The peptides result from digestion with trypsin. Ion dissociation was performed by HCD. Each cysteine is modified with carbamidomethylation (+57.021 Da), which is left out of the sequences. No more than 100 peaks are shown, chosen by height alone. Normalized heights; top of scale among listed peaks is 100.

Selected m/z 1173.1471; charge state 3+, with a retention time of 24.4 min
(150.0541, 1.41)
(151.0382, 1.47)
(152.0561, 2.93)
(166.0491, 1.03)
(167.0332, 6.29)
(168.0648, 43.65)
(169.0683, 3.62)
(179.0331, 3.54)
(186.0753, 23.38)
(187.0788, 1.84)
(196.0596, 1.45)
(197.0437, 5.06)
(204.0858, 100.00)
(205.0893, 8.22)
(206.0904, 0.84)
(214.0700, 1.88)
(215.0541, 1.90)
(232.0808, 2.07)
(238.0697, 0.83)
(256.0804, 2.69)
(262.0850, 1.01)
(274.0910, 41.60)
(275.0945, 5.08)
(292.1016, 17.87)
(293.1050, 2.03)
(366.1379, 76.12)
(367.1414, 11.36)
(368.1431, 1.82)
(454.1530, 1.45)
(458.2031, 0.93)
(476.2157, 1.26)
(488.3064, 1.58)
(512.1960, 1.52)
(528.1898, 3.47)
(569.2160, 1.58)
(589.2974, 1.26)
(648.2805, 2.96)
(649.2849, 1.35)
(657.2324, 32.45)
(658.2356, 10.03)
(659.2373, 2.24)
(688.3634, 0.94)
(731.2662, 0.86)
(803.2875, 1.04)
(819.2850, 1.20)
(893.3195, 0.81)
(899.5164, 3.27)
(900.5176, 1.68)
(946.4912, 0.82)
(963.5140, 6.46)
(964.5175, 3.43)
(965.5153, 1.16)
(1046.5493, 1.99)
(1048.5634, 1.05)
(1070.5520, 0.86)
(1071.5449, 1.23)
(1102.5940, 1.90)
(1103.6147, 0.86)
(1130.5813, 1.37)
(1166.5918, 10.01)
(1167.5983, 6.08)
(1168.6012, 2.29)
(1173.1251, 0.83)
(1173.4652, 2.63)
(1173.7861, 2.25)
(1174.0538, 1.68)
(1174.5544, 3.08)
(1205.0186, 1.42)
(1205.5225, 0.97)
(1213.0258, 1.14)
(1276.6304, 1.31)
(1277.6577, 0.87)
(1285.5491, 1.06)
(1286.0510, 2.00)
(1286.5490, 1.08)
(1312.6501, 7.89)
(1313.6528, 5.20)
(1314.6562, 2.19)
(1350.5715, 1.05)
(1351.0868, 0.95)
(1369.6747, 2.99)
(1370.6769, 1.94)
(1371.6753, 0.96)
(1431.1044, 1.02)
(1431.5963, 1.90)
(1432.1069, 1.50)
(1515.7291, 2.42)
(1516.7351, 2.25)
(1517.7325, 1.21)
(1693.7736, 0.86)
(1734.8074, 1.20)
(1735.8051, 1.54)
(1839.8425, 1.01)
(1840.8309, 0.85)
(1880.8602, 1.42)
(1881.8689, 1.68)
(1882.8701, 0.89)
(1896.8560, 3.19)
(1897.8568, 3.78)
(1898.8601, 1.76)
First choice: N[Glycan:HexNAc5Hex5Fuc1NeuAc2]M[Oxidation]TLLVEK
Est. probability: 0.90
Modified residues: an N-glycan of composition HexNAc5Hex5Fuc1NeuAc2 on N1 and oxidation on M2
Calculated mass: 3516.4204 Da
Precursor error: -0.3 ppm
Precursor neutral mass: 3516.419 Da
Order not fixed by the main ion series: N1-M2, T3-L4, V6-K8
Annotated peaks:
HexNAc-2H2O oxonium	168.0648
HexNAc-2H2O oxonium M+1	169.0683
HexNAc-H2O oxonium	186.0753
HexNAc-H2O oxonium M+1	187.0788
HexNAc oxonium	204.0858
HexNAc oxonium M+1	205.0893
HexNAc oxonium M+2	206.0904
b2	262.0850
NeuAc-H2O oxonium	274.0910
NeuAc-H2O oxonium M+1	275.0945
NeuAc oxonium	292.1016
NeuAc oxonium M+1	293.1050
HexHexNAc oxonium	366.1379
HexHexNAc oxonium M+1	367.1414
HexHexNAc oxonium M+2	368.1431
b4	476.2157
y4	488.3064
HexHexNAcFuc oxonium	512.1960
Hex2HexNAc oxonium	528.1898
b5	589.2974
HexHexNAcNeuAc oxonium	657.2324
HexHexNAcNeuAc oxonium M+1	658.2356
HexHexNAcNeuAc oxonium M+2	659.2373
Y0	963.5140
Y0 M+1	964.5175
Y0 M+2	965.5153
Y1	1166.5918
Y1 M+1	1167.5983
Y1 M+2	1168.6012
Y1+Fuc	1312.6501
Y1+Fuc M+1	1313.6528
Y1+Fuc M+2	1314.6562
Y2	1369.6747
Y2 M+1	1370.6769
Y2 M+2	1371.6753
Y2+Fuc	1515.7291
Y2+Fuc M+1	1516.7351
Y2+Fuc M+2	1517.7325